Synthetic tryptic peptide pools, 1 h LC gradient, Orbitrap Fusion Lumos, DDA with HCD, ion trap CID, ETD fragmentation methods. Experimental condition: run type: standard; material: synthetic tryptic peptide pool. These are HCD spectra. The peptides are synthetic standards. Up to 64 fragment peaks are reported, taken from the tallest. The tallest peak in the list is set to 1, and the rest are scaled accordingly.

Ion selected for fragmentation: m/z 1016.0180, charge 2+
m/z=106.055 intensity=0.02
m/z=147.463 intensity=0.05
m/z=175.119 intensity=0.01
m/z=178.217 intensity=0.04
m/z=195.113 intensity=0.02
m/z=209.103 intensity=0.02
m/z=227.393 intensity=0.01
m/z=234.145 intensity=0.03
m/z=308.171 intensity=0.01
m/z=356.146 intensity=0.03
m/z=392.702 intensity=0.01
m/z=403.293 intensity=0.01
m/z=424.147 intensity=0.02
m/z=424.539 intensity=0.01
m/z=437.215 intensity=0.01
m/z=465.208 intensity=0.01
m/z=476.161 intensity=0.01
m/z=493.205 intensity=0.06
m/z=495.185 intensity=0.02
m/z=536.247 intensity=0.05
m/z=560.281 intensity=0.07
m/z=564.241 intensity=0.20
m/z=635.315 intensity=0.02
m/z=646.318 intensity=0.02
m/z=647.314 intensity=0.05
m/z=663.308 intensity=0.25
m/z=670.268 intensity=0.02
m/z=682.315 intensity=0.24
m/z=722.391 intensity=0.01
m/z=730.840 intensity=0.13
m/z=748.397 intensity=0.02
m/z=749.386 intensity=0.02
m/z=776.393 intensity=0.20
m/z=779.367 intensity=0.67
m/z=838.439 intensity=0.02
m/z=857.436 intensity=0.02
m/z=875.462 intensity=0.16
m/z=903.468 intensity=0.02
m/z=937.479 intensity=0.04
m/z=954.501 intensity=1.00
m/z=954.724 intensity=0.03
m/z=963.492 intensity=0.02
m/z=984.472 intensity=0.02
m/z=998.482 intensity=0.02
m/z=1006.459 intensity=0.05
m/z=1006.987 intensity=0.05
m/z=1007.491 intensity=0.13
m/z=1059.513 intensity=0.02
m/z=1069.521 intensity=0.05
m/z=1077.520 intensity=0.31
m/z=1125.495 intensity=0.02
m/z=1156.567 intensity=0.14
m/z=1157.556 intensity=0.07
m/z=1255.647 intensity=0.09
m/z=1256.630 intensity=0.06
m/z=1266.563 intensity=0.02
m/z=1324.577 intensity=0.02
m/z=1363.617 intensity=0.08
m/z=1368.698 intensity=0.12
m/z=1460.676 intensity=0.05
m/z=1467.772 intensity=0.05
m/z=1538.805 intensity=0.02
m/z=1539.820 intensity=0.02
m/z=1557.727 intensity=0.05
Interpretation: PEEHAVLVSDPPLSPSSNR (90%)
Modified residues: none
Molecular formula: C87H139N25O31
Monoisotopic mass: 2030.0069 Da
Error: +7.2 ppm
Precursor neutral mass: 2030.021 Da
Stretches of unproven order: P1-E3, P12-L13, P15-N18
Fragment assignments:
y1: 175.119
int(PP): 195.113
int(HA): 209.103
int(HAV): 308.171
b3: 356.146
int(EHAV): 437.215
a4: 465.208
b4: 493.205
a5: 536.247
y5: 560.281
b5: 564.241
a6: 635.315
y6: 647.314
b6: 663.308
a7: 748.397
b7: 776.393
y16^2: 838.439
y8: 857.436
b8: 875.462
y9-NH3: 937.479
y9: 954.501
prec-H2O^2: 1006.987
prec-NH3^2: 1007.491
b10-H2O: 1059.513
y10: 1069.521
b10: 1077.520
y11: 1156.567
y11 iso1: 1157.556
y12: 1255.647
y12 iso1: 1256.630
y13: 1368.698
y14: 1467.772
y15: 1538.805
y15 iso1: 1539.820